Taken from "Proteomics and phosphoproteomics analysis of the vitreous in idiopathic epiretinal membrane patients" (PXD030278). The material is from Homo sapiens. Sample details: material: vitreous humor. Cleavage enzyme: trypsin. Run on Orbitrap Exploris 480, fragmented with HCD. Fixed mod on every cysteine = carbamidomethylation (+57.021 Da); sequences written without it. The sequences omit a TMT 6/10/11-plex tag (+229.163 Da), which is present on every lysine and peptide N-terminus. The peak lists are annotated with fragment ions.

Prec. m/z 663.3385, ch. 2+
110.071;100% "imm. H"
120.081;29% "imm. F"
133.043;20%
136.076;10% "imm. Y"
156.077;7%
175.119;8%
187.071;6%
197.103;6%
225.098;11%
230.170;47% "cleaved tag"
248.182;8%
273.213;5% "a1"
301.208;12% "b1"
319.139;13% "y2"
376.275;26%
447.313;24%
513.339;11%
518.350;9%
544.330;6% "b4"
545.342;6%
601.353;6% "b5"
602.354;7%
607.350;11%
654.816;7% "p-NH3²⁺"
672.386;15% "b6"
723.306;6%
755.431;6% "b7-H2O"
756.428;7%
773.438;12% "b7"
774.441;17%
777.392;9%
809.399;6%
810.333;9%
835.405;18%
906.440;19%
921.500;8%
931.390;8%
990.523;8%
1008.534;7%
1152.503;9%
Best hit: AVGSGATFSHY (confidence 0.99)
PTMs: only the fixed ones | Precursor error: +0.7 ppm | Bonds covered: 6 of 10 | Observed mass: 1324.662 Da